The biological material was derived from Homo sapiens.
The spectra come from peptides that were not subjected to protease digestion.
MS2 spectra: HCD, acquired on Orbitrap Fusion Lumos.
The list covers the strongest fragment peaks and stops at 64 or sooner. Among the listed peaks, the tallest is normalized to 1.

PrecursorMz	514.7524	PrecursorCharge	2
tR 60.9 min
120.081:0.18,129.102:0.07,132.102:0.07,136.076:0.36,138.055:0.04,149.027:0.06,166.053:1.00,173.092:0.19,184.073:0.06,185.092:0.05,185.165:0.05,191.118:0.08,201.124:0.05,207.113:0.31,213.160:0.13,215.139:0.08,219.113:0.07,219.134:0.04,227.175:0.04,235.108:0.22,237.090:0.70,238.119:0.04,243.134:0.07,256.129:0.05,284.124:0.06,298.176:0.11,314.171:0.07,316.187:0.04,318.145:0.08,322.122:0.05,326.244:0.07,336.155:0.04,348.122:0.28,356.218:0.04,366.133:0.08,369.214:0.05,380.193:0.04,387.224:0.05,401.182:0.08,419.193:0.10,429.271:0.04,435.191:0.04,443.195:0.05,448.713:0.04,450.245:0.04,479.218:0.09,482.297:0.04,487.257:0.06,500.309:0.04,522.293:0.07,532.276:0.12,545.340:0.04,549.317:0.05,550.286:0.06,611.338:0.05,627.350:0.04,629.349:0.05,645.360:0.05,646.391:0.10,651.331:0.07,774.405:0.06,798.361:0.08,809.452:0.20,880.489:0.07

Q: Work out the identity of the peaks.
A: 166.05 = y1, 237.09 = y2, 366.13 = y3, 479.22 = y4, 235.11 = b2, 336.16 = b3, 550.29 = b5, 173.09 = y2-64, 348.12 = y3-18, 629.35 = y6-64, 318.15 = b3-18, 419.19 = b4-18, 532.28 = b5-18, 645.36 = b6-18, 774.41 = b7-18, 207.11 = a2, 522.29 = a5, 215.14 = int TL, 227.18 = int LL, 243.13 = int LE, 298.18 = int TTL-18, 314.17 = int LEA, 316.19 = int TTL, 356.22 = int LLE, 387.22 = int ATTL, 429.27 = int TTLL, 136.08 = immonium Y

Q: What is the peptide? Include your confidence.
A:
1. YATTLLEAM(ox), probability 0.99
Further peaks fit a co-eluting peptide: FAYTARISV, charge 2, m/z 514.28; its peaks: 219.11 = b2, 545.34 = y5, 646.39 = y6, 809.45 = y7, 880.49 = y8